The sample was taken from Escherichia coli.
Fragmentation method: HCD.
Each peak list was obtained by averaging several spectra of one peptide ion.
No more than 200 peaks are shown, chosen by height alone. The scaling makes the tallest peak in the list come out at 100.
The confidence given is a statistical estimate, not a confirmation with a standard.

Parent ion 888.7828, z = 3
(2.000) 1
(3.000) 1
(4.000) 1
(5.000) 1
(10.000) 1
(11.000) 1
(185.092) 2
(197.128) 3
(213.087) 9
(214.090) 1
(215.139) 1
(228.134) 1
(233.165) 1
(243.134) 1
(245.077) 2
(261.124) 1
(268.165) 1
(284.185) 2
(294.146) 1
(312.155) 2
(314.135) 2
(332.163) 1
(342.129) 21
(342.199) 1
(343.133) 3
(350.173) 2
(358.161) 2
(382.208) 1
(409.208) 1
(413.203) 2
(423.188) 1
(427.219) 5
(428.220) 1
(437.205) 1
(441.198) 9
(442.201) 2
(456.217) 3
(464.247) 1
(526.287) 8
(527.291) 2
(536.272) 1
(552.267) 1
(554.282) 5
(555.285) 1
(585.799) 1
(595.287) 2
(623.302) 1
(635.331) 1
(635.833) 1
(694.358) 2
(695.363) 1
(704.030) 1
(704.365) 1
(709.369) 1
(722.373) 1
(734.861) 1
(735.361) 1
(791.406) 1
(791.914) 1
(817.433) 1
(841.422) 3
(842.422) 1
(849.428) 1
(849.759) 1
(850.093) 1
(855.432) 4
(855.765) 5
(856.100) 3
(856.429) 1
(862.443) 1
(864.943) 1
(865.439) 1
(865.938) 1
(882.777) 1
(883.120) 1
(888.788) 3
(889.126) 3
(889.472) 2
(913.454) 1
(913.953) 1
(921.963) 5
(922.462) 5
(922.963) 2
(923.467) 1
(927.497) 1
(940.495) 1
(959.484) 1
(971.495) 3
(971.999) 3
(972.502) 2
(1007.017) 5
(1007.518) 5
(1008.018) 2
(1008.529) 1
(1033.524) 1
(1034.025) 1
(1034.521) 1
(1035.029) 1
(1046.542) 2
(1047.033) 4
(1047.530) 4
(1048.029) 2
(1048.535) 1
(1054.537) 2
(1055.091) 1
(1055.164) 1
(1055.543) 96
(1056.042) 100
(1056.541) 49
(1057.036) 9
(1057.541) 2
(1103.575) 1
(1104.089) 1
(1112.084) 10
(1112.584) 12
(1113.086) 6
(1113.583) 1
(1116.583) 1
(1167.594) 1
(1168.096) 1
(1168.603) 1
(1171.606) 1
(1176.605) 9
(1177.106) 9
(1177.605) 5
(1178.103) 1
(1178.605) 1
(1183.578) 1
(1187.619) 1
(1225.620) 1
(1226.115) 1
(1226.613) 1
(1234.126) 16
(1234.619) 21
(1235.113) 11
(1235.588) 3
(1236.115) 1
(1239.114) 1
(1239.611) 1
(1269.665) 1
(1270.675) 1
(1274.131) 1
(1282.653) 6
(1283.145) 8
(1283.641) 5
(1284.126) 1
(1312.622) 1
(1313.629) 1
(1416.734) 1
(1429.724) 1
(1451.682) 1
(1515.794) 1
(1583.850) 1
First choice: VPDELPAVN[+0.9840]FLREENVFVMTTSR
Reliability: fairly confident, 90%
Modified residues: deamidation on N9
Elemental formula: C118H186N30O38S
Bonds covered: 17 of 22
Protein: Homoserine O-succinyltransferase (metAS, P07623)
Residues the ladder does not order: P6-A7, V8-N9, T20-R23
Peak assignments:
mz,ion
197.128,b2
294.146,b3-H2O
312.155,b3
413.203,a4
423.188,b4-H2O
441.198,b4
442.201,b4 M+1
464.247,y4
526.287,a5
527.291,a5 M+1
536.272,b5-H2O
554.282,b5
555.285,b5 M+1
595.287,y5
694.358,y6
695.363,y6 M+1
722.373,b7
734.861,y12^2
735.361,y12^2 M+1
791.406,y13^2
791.914,y13^2 M+1
841.422,y7
842.422,y7 M+1
855.765,y22^3
856.100,y22^3 M+1
856.429,y22^3 M+2
864.943,y14^2
865.439,y14^2 M+1
865.938,y14^2 M+2
882.777,precursor-H2O^3
883.120,precursor-H2O^3 M+1
888.788,precursor^3
889.126,precursor^3 M+1
889.472,precursor^3 M+2
913.454,y15-H2O^2
913.953,y15-H2O^2 M+1
940.495,y8
1047.033,y18-H2O^2
1047.530,y18-H2O^2 M+1
1048.029,y18-H2O^2 M+2
1048.535,y18-H2O^2 M+3
1054.537,y9
1103.575,y19-H2O^2
1104.089,y19-H2O^2 M+1
1183.578,y10
1274.131,y22-H2O^2
1312.622,y11
1313.629,y11 M+1
1451.682,y12-NH3